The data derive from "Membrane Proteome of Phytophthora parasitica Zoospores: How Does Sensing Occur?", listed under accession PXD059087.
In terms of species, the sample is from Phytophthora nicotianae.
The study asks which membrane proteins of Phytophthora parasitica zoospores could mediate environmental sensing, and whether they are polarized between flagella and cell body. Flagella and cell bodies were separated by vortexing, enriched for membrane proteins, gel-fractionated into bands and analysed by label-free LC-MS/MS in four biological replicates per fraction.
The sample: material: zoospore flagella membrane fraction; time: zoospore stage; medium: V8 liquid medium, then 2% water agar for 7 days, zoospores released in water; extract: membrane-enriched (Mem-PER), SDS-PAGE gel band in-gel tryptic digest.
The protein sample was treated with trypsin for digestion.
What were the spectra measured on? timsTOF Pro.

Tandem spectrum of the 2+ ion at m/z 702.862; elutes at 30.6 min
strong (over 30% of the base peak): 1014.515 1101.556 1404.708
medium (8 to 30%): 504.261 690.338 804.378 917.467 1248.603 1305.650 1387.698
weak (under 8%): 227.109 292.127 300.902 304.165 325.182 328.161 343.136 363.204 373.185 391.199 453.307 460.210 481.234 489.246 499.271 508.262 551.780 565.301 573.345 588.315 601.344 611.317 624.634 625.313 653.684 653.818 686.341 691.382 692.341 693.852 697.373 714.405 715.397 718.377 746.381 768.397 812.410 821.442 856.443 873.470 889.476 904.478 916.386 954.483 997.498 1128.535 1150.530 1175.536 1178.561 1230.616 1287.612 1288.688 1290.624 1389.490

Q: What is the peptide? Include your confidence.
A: VGFSPLNWNSQR, high, 99%

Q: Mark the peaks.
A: 1404.708 p, 1014.515 y8, 1101.556 y9, 690.338 y5, 1305.650 y11, 804.378 y6, 917.467 y7, 504.261 y4, 1248.603 y10, 715.397 b7, 391.199 b4, 693.852 p-18^2, 1230.616 y10-18, 601.344 b6, 997.498 b9-18, 1287.612 y11-18, 304.165 b3, 697.373 b7-18, 373.185 b4-18, 573.345 a6, 625.313 int(PLNWN), 363.204 a4

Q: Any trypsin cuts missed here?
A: There are none.

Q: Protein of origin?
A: Dynein-1, subspecies f (L916_00945, W2JUZ5), residues 850 to 861; it is shared, with other genes numbering 4.

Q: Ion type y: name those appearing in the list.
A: y4, y5, y6, y7, y8, y9, y10 and y11.